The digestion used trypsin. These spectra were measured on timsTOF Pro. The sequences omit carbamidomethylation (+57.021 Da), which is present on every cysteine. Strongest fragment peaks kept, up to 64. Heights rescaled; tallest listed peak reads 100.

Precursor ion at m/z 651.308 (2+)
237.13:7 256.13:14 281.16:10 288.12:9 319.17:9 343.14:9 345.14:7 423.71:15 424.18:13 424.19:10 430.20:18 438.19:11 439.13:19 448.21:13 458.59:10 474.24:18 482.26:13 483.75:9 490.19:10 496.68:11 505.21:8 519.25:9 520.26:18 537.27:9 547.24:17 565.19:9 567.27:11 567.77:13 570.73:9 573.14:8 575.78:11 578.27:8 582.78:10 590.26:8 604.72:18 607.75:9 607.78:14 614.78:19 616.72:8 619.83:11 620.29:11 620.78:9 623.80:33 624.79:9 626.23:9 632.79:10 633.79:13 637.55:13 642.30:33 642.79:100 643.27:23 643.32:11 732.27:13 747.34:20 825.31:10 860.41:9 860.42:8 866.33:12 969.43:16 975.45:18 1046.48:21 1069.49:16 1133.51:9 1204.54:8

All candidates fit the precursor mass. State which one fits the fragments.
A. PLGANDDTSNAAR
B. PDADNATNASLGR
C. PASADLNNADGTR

C, PASADLNNADGTR. b and y ions with a match: 1 for A, 1 for B and 11 for C.

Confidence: 0.99
Interpreted peaks:
256.13  b3
424.18  b5-H2O
430.20  y4-H2O
448.21  y4
519.25  y5
537.27  b6-H2O
567.27  y11^2
567.77  y11^2 M+1
642.30  p-H2O^2
642.79  p-NH3^2
747.34  y7
860.42  y8
969.43  b10
975.45  y9
1046.48  y10
1133.51  y11
1204.54  y12